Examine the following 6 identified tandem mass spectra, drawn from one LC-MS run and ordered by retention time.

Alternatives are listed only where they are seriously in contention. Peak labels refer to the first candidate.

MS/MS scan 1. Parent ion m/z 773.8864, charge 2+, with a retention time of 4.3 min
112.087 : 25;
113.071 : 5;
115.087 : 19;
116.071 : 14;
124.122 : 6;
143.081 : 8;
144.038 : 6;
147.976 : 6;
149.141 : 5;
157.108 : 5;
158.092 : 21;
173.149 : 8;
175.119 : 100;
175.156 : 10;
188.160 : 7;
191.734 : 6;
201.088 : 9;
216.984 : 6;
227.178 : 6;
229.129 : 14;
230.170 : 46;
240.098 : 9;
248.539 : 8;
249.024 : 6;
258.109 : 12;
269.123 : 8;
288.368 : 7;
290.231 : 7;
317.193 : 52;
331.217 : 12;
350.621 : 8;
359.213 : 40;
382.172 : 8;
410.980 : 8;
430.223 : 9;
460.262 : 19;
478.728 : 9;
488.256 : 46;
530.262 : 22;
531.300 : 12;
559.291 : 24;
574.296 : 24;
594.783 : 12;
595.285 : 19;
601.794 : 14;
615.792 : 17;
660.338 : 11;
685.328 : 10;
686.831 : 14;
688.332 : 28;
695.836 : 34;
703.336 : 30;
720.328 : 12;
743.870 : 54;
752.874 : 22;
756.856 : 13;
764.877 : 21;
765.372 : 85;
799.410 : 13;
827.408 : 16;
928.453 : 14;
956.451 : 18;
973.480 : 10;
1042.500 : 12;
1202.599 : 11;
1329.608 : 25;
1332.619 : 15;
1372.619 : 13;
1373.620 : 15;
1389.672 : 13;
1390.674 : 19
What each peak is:
y1 +R 175.119
y3 +AA 317.193
y5 +QE 574.296
y6 +E 703.336
y7++ +R 430.223
y9++ +AE 530.262
y10++ +E 594.783
b1 +(tmt)-E 359.213
b2 +E 488.256
b3 +A 559.291
b4 +E 688.332
b6 +RE 973.480
b8++ +QE 615.792
b10++ +AA 686.831
y1-H2O 157.108
y1-NH3 158.092
y2-NH3 229.129
y6-H2O 685.328
y9-NH3 1042.500
b5-NH3 827.408
b6-NH3 956.451
b6-NH3++ 478.728
a1 331.217
a2 460.262
a3 531.300
a4 660.338
parent-H2O++ 764.877
parent-NH3++ 765.372
internal AA-CO 115.087
internal AA 143.081
internal EA 201.088
internal EQ-H2O 240.098
internal EQ 258.109
imm R-NH3 112.087
intact tag 230.170
Best hit: (tmt)-EEAEREQEAAR
How sure: firm, 99%
Calculated monoisotopic mass: 1545.7586 Da | Precursor error: -0.2 ppm | Protein match: Cupin type-1 domain-containing protein (KIW84_024656, A0A9D5BCZ9) | Taxon: Pisum sativum | Observed mass: 1545.758 Da

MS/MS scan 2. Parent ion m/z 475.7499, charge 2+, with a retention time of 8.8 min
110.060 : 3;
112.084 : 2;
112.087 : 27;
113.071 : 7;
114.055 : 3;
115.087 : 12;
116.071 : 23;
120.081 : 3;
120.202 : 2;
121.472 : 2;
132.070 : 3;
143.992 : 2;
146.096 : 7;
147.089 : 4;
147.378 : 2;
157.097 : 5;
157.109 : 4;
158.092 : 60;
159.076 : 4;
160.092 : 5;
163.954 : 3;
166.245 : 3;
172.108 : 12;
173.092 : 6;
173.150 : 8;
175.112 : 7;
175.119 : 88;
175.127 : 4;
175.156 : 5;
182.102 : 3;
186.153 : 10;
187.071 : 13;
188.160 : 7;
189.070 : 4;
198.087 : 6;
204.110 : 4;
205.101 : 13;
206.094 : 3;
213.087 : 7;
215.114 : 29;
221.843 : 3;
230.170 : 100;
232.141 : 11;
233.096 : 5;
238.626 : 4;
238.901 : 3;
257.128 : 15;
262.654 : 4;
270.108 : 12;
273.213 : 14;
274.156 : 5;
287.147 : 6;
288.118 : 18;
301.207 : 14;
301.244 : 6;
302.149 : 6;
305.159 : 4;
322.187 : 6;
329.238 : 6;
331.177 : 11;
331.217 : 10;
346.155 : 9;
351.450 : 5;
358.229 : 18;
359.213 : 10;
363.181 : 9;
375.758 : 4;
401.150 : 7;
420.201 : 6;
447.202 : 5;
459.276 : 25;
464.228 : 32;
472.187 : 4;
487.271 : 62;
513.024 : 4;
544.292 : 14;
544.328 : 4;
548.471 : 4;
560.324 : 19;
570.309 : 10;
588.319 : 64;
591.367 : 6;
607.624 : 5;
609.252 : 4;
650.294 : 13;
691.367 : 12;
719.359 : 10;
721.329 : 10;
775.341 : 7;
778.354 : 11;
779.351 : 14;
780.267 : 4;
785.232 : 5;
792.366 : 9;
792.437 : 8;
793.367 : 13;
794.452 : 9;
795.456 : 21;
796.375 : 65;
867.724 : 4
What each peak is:
y1 +R 175.119
y2 +G 232.141
y3 +M 363.181
y4 +T 464.228
y6 +GE 650.294
b1 +(tmt)-A 301.207
b2 +G 358.229
b3 +E 487.271
b4 +T 588.319
b5 +M 719.359
y1-H2O 157.109
y1-NH3 158.092
y2-NH3 215.114
y3-NH3 346.155
y4-NH3 447.202
b4-H2O 570.309
a1 273.213
a3 459.276
a4 560.324
a5 691.367
internal GET-H2O 270.108
internal GET 288.118
imm R-NH3 112.087
intact tag 230.170
Best hit: (tmt)-AGETMGR
How sure: firm, 99%
Calculated monoisotopic mass: 949.4854 Da | Precursor error: -0.2 ppm | Observed mass: 949.485 Da

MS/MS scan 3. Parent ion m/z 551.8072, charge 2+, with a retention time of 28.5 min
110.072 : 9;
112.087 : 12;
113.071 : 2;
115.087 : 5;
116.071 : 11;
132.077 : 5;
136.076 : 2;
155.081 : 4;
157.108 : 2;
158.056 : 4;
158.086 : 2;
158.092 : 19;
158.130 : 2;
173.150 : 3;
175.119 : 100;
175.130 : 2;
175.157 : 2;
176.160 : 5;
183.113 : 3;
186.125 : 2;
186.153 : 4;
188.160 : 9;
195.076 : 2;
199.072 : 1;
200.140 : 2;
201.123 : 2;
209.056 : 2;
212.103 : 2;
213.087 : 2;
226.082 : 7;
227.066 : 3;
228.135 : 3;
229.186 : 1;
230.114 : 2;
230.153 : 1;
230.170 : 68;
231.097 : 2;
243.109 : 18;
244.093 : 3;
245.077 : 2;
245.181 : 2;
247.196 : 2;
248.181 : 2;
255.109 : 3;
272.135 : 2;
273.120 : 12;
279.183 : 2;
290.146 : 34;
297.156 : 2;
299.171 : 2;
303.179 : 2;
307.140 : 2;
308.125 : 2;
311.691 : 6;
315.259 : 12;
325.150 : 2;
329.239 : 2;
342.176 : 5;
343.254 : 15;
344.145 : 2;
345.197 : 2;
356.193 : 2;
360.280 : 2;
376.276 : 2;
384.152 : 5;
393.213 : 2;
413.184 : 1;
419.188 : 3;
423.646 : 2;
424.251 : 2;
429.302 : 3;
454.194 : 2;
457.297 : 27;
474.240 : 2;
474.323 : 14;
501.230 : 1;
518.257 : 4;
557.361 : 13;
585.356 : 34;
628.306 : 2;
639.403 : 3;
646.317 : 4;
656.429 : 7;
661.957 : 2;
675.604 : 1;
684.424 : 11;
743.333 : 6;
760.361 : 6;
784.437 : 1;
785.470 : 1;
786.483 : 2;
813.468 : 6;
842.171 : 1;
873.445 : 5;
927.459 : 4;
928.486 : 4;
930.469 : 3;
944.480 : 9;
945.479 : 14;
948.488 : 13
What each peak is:
y1 +R 175.119
y2 +D 290.146
y3 +E 419.188
y4 +V 518.257
y5 +Q 646.317
y6 +N 760.361
b1 +(tmt)-L 343.254
b2 +N 457.297
b3 +Q 585.356
b4 +V 684.424
b5 +E 813.468
b6 +D 928.486
y1-H2O 157.108
y1-NH3 158.092
y2-H2O 272.135
y2-NH3 273.120
y4-NH3 501.230
y5-H2O 628.306
y6-NH3 743.333
a1 315.259
a2 429.302
a3 557.361
a4 656.429
a5 785.470
internal QV-CO 200.140
internal ED-H2O 227.066
internal QV 228.135
internal NQ 243.109
internal ED 245.077
internal NQV 342.176
internal VED 344.145
imm R-NH3 112.087
intact tag 230.170
Best hit: (tmt)-LNQVEDR
How sure: firm, 99%
Calculated monoisotopic mass: 1101.5981 Da | Precursor error: +1.6 ppm | Protein match: Uncharacterized protein (KIW84_044937, A0A9D4XHP6) | Taxon: Pisum sativum | Observed mass: 1101.600 Da

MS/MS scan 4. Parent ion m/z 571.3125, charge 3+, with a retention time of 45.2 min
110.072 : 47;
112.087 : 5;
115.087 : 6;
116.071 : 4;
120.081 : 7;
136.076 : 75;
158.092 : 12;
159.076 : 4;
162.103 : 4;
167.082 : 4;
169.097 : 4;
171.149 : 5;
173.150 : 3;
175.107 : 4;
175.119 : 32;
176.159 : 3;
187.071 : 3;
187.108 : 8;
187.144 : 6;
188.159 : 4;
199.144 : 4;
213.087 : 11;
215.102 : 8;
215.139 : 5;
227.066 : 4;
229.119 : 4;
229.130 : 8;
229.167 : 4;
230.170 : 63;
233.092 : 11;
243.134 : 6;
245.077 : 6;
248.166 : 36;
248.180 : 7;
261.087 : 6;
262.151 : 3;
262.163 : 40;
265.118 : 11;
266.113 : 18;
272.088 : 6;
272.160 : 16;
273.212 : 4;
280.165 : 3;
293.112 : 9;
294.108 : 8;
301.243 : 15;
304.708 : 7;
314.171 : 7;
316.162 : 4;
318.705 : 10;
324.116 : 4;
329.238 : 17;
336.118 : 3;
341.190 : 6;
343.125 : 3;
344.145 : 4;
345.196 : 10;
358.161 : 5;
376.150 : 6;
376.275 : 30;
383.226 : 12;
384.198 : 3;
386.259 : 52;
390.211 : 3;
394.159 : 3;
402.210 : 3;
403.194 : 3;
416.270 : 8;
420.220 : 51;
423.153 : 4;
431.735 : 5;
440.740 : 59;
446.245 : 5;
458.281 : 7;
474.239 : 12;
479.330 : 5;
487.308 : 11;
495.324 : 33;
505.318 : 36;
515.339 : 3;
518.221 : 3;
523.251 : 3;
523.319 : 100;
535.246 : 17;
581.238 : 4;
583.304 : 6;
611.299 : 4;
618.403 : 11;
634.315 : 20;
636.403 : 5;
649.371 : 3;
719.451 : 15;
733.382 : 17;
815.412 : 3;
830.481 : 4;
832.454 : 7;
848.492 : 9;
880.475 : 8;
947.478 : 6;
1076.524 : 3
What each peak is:
y1 +R 175.119
y4 +SSA 420.220
y5 +D 535.246
y6 +V 634.315
y7 +V 733.382
y8 +V 832.454
y9 +D 947.478
y9++ 474.239
y10 +E 1076.524
b1 +(tmt)-V 329.238
b2 +G 386.259
b3 +H 523.319
b3++ 262.163
b4 +I 636.403
b4++ 318.705
b5++ +E 383.226
b6 +D 880.475
b6++ 440.740
y1-NH3 158.092
y2-NH3 229.130
y3-NH3 316.162
y4-H2O 402.210
y4-NH3 403.194
y5-NH3 518.221
b6-H2O++ 431.735
a1 301.243
a3 495.324
internal SA 159.076
internal VV-CO 171.149
internal DV-CO 187.108
internal VV 199.144
internal DV 215.102
internal IE-CO 215.139
internal ED-H2O 227.066
internal IE 243.134
internal ED 245.077
internal DVV 314.171
internal EDV 344.145
internal IED 358.161
imm H 110.072
imm R-NH3 112.087
intact tag 230.170
Best hit: (tmt)-VGHIEDVVVDSSAR
How sure: firm, 99%
Calculated monoisotopic mass: 1710.9104 Da | Precursor error: +3.1 ppm | Protein match: Glucosamine 6-phosphate N-acetyltransferase (KIW84_031330, A0A9D5B071) | Taxon: Pisum sativum | Observed mass: 1710.916 Da

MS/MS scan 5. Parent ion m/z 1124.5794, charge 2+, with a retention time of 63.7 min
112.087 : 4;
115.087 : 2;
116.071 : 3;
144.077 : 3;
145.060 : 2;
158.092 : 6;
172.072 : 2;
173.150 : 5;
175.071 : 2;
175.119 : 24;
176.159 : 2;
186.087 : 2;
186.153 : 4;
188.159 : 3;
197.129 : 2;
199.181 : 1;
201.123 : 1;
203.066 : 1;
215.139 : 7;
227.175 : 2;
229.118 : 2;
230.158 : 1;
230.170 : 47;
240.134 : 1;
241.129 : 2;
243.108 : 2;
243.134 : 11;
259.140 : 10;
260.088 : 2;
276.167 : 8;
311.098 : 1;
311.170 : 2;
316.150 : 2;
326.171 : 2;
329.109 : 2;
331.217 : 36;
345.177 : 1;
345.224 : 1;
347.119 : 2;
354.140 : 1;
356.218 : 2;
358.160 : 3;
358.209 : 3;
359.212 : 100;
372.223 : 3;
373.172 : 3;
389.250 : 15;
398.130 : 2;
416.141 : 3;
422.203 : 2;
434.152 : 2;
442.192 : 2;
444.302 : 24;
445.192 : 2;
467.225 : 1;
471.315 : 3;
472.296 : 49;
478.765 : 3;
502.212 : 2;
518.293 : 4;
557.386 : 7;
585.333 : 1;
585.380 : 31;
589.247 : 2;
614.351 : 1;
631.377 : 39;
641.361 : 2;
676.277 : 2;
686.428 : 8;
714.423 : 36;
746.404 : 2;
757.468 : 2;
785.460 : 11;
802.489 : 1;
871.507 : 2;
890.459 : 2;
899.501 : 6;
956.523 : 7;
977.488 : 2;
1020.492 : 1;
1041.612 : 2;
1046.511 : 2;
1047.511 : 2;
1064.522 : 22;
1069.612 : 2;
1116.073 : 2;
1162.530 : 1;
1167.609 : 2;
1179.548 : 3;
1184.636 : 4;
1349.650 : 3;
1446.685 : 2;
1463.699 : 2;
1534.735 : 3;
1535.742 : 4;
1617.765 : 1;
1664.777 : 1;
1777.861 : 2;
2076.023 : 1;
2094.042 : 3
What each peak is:
y1 +R 175.119
y2 +T 276.167
y3 +I 389.250
y4 +E 518.293
y5 +L 631.377
y6 +D 746.404
y8 +GS 890.459
y9 +S 977.488
y10 +S 1064.522
y11 +D 1179.548
y13 +GL 1349.650
y14 +N 1463.699
y15 +A 1534.735
b1 +(tmt)-E 359.212
b2 +I 472.296
b3 +L 585.380
b4 +E 714.423
b5 +A 785.460
b6 +N 899.501
b7 +G 956.523
b8 +L 1069.612
b9 +D 1184.636
y1-NH3 158.092
y2-NH3 259.140
y3-NH3 372.223
y5-NH3 614.351
y10-H2O 1046.511
y11-NH3 1162.530
b9-NH3 1167.609
a1 331.217
a2 444.302
a3 557.386
a4 686.428
a5 757.468
a6 871.507
a8 1041.612
parent-NH3++ 1116.073
internal NG-CO 144.077
internal SG 145.060
internal NG 172.072
internal SS 175.071
internal AN 186.087
internal IT-H2O 197.129
internal IL-CO 199.181
internal LD-CO 201.123
internal DS 203.066
internal IT 215.139
internal IL 227.175
internal LD 229.118
internal ANG 243.108
internal LE 243.134
internal GSD 260.088
internal LDS 316.150
internal DSSG 347.119
internal ILE 356.218
internal DLE 358.160
internal GLDS 373.172
internal SDLE 445.192
imm R-NH3 112.087
intact tag 230.170
y10-H2O iso1 1047.511
y15 iso1 1535.742
Best hit: (tmt)-EILEANGLDSSGSDLEITR
How sure: firm, 99%
Calculated monoisotopic mass: 2247.1433 Da | Precursor error: +0.4 ppm | Protein match: Poly [ADP-ribose] polymerase (KIW84_074439, A0A9D4VTX5) | Taxon: Pisum sativum | Observed mass: 2247.144 Da

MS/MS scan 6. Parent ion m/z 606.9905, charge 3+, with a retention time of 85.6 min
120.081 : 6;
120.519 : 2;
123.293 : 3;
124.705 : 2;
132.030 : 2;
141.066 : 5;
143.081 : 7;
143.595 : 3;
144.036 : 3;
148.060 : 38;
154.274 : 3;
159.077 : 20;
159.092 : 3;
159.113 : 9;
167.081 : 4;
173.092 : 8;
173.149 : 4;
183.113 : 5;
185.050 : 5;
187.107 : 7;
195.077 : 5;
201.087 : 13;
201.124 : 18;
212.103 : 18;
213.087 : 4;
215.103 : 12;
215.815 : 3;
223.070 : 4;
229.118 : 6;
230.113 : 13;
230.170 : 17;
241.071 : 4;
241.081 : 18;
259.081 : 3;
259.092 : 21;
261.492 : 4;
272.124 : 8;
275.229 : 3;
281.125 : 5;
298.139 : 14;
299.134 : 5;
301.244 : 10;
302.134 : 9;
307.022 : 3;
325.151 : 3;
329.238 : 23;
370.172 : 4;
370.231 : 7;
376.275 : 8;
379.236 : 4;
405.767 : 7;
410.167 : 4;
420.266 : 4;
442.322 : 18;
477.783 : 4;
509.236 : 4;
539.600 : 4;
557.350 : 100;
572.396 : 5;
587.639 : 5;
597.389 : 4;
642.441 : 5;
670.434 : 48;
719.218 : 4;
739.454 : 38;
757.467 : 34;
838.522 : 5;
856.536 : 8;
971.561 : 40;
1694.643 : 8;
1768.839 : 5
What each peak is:
y1 +E 148.060
b1 +(tmt)-V 329.238
b2 +L 442.322
b3 +D 557.350
b4 +L 670.434
b5 +S 757.467
b6 +V 856.536
b7 +D 971.561
y2-H2O 259.092
b5-H2O 739.454
b6-H2O 838.522
a1 301.244
a4 642.441
internal SA-H2O 141.066
internal AA 143.081
internal SA 159.077
internal SV-CO 159.113
internal AE-CO 173.092
internal LS-H2O 183.113
internal SV 187.107
internal AE 201.087
internal LS 201.124
internal SAA-H2O 212.103
internal VD 215.103
internal LD 229.118
internal SAA 230.113
internal AAE 272.124
internal SVD 302.134
intact tag 230.170
Best hit: (tmt)-VLDLSVDLSAASAAEE
How sure: firm, 99%
Calculated monoisotopic mass: 1817.9461 Da | Precursor error: +1.9 ppm | Protein match: Guanosine nucleotide diphosphate dissociation inhibitor (KIW84_071644, A0A9D4VKR1) | Taxon: Pisum sativum | Observed mass: 1817.950 Da

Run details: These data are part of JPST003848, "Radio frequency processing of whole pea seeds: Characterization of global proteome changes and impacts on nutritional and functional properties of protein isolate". The sample was obtained from Lathyrus oleraceus subsp. oleraceus. The peptides come from proteins digested with trypsin. Precursors were fragmented using HCD; instrument: Q Exactive.